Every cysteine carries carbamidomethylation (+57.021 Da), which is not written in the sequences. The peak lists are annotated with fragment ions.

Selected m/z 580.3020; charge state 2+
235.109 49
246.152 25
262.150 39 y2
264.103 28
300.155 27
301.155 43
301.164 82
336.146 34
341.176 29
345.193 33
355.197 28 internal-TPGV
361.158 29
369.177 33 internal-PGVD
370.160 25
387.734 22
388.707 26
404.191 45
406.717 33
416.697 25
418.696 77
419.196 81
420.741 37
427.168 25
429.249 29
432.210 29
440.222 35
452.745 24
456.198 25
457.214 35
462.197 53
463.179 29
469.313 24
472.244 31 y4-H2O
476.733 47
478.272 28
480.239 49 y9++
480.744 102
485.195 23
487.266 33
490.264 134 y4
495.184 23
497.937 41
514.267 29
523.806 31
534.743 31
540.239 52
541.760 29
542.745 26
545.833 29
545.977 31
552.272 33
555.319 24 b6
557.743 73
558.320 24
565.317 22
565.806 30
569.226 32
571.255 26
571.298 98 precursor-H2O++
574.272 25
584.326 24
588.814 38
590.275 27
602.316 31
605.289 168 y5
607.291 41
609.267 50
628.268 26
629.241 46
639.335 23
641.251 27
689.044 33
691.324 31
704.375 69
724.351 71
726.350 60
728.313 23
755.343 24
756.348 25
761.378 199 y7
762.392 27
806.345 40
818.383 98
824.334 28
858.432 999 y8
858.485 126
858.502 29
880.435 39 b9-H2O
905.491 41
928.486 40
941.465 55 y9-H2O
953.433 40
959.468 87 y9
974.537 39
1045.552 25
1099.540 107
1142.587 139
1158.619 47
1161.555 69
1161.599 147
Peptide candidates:
1. SITPGVDVESR	very high, 99%
Mods: none; Calculated monoisotopic mass: 1158.5881 Da; Precursor error: +1.2 ppm; Matched intensity: 36%; Cleavages seen: 6 of 10; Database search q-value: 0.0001; Species: Caulobacter vibrioides; Residues whose order the peaks leave open: S1-I2, G5-V6, V8-E9, S10-R11

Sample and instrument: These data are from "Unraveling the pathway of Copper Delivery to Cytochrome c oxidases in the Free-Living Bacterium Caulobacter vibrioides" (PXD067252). Sample: Caulobacter vibrioides NA1000. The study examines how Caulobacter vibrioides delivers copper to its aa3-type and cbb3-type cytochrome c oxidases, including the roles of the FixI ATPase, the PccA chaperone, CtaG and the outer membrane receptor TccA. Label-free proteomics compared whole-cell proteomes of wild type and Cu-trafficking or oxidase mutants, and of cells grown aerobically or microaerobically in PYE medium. Conditions of this sample: strain: NA1000; material: whole cells. The proteins had been digested by trypsin. Instrument of acquisition: timsTOF Pro.